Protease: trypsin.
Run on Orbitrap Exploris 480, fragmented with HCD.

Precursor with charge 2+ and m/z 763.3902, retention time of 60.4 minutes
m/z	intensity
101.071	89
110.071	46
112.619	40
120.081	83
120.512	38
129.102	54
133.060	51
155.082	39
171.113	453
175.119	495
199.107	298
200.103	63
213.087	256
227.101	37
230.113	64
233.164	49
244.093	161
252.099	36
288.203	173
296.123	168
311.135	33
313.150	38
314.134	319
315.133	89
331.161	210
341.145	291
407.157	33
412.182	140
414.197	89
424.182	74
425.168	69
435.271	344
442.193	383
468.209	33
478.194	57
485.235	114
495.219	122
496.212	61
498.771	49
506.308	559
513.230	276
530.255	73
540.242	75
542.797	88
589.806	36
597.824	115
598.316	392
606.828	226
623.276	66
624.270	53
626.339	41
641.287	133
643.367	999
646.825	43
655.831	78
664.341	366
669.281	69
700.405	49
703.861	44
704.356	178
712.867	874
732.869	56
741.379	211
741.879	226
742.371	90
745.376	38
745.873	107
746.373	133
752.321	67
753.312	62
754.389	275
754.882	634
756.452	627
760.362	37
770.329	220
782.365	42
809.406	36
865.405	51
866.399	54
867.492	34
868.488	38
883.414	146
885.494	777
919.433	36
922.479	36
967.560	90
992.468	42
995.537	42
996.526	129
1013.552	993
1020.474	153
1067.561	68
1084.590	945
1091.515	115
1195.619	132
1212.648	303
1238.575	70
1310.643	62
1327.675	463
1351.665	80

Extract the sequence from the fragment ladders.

With a charge of 2+, the precursor at m/z 763.3902 amounts to 1524.766 Da as a neutral molecule.

Take water plus a proton (19.018) as the start and read the y series from the C-terminus:
y1 175.119: +156.101 = R
y2 288.203: +113.084 = L/I
y3 435.271: +147.068 = F
y4 506.308: +71.037 = A
y5 643.367: +137.059 = H
y6 756.452: +113.085 = L/I
y7 885.494: +129.042 = E
y8 1013.552: +128.058 = Q
y9 1084.590: +71.038 = A
y10 1212.648: +128.058 = Q
y11 1327.675: +115.027 = D
End of the y ladder to MH+: 198.10 = a gap that fits P + T (order open)

b ions read from the N-terminal end; the starting point is a proton (1.007):
b2 199.107: +198.100 = a gap that fits P + T (order open)
b3 314.134: +115.027 = D
b4 442.193: +128.059 = Q
b5 513.230: +71.037 = A
b6 641.287: +128.057 = Q
b7 770.329: +129.042 = E
b8 883.414: +113.085 = L/I
b9 1020.474: +137.060 = H
b10 1091.515: +71.041 = A
b11 1238.575: +147.060 = F
b12 1351.665: +113.090 = L/I
Subtracting water and the last b ion from MH+: 156.10 = R

Reading, N- to C-terminus: <198.100>DQAQELHAFLR (unresolved stretches are given as masses). Any L could be I.

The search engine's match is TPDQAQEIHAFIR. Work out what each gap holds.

198.100 = TP (calculated 198.100)
Calculated mass 1524.768 Da; observed 1524.766 Da.

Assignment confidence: firm
Identified fragments:
mz,ion
175.119,y1 +R
288.203,y2 +I
435.271,y3 +F
506.308,y4 +A
643.367,y5 +H
756.452,y6 +I
885.494,y7 +E
1013.552,y8 +Q
1084.590,y9 +A
542.797,y9++
1212.648,y10 +Q
606.828,y10++
1327.675,y11 +D
664.341,y11++
712.867,y12++ +P
199.107,b2 +TP
314.134,b3 +D
442.193,b4 +Q
513.230,b5 +A
641.287,b6 +Q
770.329,b7 +E
883.414,b8 +I
1020.474,b9 +H
1091.515,b10 +A
1238.575,b11 +F
1351.665,b12 +I
626.339,y5-NH3
995.537,y8-H2O
996.526,y8-NH3
498.771,y8-NH3++
1067.561,y9-NH3
1195.619,y10-NH3
597.824,y10-H2O++
598.316,y10-NH3++
1310.643,y11-NH3
655.831,y11-NH3++
703.861,y12-H2O++
704.356,y12-NH3++
296.123,b3-H2O
424.182,b4-H2O
425.168,b4-NH3
495.219,b5-H2O
623.276,b6-H2O
752.321,b7-H2O
865.405,b8-H2O
171.113,a2
414.197,a4
485.235,a5
754.389,p-H2O++
754.882,p-NH3++
200.103,QA internal
213.087,PD internal
244.093,DQ internal
315.133,DQA internal
341.145,PDQ internal
412.182,PDQA internal
540.242,PDQAQ internal
669.281,PDQAQE internal
101.071,imm(Q)
110.071,imm(H)
120.081,imm(F)